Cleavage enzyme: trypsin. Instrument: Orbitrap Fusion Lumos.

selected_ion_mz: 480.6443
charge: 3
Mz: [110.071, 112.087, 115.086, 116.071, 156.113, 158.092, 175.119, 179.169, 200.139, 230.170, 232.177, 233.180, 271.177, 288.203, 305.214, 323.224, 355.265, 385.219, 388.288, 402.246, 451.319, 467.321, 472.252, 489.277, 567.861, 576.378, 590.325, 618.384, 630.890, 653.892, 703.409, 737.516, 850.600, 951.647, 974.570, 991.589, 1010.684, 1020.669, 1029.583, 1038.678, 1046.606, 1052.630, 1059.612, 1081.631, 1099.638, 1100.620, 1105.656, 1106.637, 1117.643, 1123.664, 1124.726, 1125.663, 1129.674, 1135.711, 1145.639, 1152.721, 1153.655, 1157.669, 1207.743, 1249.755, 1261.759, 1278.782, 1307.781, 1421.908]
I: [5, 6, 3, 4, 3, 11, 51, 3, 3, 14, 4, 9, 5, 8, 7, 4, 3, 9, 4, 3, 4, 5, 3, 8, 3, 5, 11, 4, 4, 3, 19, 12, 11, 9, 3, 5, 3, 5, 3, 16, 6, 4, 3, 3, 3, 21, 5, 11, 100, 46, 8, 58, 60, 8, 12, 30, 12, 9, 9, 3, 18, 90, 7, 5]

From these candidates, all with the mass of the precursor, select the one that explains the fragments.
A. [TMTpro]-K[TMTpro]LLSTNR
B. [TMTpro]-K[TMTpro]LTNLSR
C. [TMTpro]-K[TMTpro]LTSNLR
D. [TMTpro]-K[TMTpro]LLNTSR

Best fit: C

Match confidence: 99%
Fragment annotation: [(112.087, "imm(R-NH3)"), (158.092, "y1-NH3"), (175.119, "y1"), (271.177, "y2-NH3"), (288.203, "y2"), (305.214, "cleaved tag"), (385.219, "y3-NH3"), (402.246, "y3"), (467.321, "b3-H2O++"), (472.252, "y4-NH3"), (489.277, "y4"), (567.861, "b5-H2O++"), (590.325, "y5"), (703.409, "y6"), (737.516, "b1"), (850.600, "b2"), (951.647, "b3"), (1010.684, "a4"), (1020.669, "b4-H2O"), (1038.678, "b4"), (1124.726, "a5"), (1152.721, "b5")]